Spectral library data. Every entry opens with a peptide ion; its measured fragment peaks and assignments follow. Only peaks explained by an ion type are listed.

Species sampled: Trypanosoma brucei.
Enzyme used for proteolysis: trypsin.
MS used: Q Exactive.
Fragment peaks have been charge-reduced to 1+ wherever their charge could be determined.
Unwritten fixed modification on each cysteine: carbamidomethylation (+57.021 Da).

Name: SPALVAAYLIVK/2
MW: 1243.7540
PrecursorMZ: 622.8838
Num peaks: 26
129.103 33 y1-18
130.086 24 y1-17
136.076 53 immonium Y
141.102 8 internal PA-28
147.113 31 y1
157.097 41 a2
157.135 6 internal AL-28
169.097 23 internal PA
185.093 60 b2
185.129 5 internal AL
238.119 11 b3-18
246.181 9 y2
256.129 100 b3
282.182 7 internal PAL
341.219 15 a4
348.192 7 internal AYL
351.202 7 b4-18
359.266 11 y3
369.214 44 b4
419.229 22 internal AAYL
472.351 6 y4
635.414 6 y5
706.446 5 y6
777.485 48 y7
876.555 40 y8
989.636 11 y9
Match confidence: confident

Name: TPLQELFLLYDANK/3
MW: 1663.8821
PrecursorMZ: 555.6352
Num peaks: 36
101.071 5 immonium Q
102.056 3 immonium E
120.081 100 immonium F
129.103 40 y1-18
130.087 10 y1-17
136.076 44 immonium Y
147.113 17 y1
183.150 4 internal PL-28
199.108 2 b2
211.144 11 internal PL
244.130 7 y2-17
251.104 4 internal YD-28
261.156 30 y2
279.099 18 internal YD
332.194 31 y3
339.205 18 internal PLQ
350.135 9 internal YDA
371.192 4 internal LQE
392.182 4 internal LYD
440.252 8 b4
447.221 39 y4
468.245 12 internal PLQE
541.295 2 a5
569.294 29 b5
581.328 7 internal PLQEL
610.285 97 y5
654.381 6 a6
664.365 12 b6-18
682.378 43 b6
723.368 50 y6
728.397 4 internal PLQELF
801.452 7 a7
811.436 3 b7-18
829.447 33 b7
836.446 14 y7
942.525 8 b8
Match confidence: confident